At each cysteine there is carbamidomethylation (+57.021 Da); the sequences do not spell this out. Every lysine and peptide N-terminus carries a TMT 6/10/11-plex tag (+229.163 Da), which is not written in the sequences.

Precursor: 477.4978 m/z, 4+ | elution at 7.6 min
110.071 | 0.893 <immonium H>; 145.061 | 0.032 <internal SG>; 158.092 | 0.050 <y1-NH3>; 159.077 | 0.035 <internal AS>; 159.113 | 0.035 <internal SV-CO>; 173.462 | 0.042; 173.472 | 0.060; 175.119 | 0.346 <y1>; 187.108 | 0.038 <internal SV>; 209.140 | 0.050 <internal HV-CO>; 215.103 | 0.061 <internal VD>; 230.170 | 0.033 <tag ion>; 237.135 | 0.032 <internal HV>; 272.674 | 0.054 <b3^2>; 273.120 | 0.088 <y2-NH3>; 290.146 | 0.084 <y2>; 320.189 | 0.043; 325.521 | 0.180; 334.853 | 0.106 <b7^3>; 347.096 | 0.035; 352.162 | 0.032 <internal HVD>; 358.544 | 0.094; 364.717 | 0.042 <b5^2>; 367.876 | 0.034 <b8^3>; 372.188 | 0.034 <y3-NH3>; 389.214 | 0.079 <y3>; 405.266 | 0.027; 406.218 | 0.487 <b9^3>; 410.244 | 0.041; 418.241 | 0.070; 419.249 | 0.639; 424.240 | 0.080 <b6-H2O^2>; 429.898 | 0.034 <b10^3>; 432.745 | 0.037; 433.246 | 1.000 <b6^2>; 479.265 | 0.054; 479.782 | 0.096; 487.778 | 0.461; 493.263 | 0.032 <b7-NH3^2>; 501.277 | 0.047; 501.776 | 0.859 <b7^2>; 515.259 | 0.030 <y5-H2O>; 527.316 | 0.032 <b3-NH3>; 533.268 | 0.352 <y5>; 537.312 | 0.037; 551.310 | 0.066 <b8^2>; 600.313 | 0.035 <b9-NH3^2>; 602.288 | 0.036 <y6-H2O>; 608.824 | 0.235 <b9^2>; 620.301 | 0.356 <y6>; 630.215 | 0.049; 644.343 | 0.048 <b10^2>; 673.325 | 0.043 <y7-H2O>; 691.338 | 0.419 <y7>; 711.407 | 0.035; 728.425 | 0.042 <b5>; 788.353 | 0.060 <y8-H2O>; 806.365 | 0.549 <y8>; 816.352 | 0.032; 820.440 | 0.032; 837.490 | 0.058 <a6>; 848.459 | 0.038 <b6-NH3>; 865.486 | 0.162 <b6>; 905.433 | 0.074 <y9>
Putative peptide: GTRPSHHVDASGSVDR
Match confidence: 99%
Monoisotopic mass: 1905.9608 Da
Error: +0.7 ppm
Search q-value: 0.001
Source protein: 40S ribosomal protein S19-like protein (CTHT_0071200, G0SFK8)
Protein positions: 87-102
Species: Chaetomium thermophilum
Measured neutral mass: 1905.962 Da
Order not fixed by the main ion series: G1-R3, P4-S5, G12-S13

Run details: Material from Thermochaetoides thermophila was analysed. Proteins were proteolysed with trypsin. Instrument used: Q Exactive Plus. Fragmentation used: HCD.